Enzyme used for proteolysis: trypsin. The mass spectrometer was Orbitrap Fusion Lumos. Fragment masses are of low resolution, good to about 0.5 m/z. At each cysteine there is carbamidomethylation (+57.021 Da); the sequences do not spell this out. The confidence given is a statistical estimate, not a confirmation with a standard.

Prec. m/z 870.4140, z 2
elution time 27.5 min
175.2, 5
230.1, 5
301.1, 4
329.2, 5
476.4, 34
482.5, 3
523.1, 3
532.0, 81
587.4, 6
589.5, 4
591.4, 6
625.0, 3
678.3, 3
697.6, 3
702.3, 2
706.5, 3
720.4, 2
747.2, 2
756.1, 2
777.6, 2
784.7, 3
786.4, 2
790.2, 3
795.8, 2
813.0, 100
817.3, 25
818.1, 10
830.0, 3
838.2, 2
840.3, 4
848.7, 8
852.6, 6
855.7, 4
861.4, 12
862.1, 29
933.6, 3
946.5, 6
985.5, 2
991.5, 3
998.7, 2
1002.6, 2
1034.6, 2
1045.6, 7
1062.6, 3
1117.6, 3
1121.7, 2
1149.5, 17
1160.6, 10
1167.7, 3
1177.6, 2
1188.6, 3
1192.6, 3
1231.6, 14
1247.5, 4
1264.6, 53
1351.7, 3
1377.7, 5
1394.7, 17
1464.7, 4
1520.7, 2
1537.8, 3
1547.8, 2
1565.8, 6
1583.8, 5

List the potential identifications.
- DGGVYADVRSEDLSTR, high, 99%

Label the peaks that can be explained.
| m/z | ion |
|---|---|
| 175.2 | y1 |
| 230.1 | b3 |
| 301.1 | a4 |
| 329.2 | b4 |
| 476.4 | y4 |
| 482.5 | y8^2+ |
| 532.0 | y9^2+ |
| 589.5 | y10^2+ |
| 591.4 | y5 |
| 625.0 | y11^2+ |
| 678.3 | b7 |
| 702.3 | y6-H2O |
| 706.5 | y12^2+ |
| 720.4 | y6 |
| 756.1 | y13^2+ |
| 784.7 | y14^2+ |
| 813.0 | y15^2+ |
| 861.4 | precursor-H2O^2+ |
| 933.6 | b9 |
| 946.5 | y8-NH3 |
| 1002.6 | b10-H2O |
| 1045.6 | y9-NH3 |
| 1062.6 | y9 |
| 1149.5 | b11 |
| 1160.6 | y10-NH3 |
| 1177.6 | y10 |
| 1231.6 | y11-NH3 |
| 1247.5 | b12-NH3 |
| 1264.6 | b12 |
| 1377.7 | b13 |
| 1394.7 | y12-NH3 |
| 1464.7 | b14 |
| 1537.8 | a15 |
| 1547.8 | b15-H2O |
| 1565.8 | b15 |

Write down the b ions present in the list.
b3, b4, b7, b9, b11, b12, b13, b14 and b15.